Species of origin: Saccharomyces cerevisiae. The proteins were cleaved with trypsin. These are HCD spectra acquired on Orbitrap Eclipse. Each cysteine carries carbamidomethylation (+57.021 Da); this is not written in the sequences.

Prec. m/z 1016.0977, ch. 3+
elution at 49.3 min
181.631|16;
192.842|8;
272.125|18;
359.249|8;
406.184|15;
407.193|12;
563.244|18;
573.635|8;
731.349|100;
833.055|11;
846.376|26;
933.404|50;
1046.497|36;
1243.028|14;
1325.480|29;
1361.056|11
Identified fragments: 406.184 y3; 731.349 y6; 846.376 y7; 933.404 y8; 1046.497 y9; 272.125 b3; 563.244 b5
Best hit: GVDYQPGGSSGYDADSDTDILSDPEVCAR
Assignment confidence: very likely
Modified residues: only the fixed ones | Share of listed intensity explained: 69% | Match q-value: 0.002 | Species: Saccharomyces cerevisiae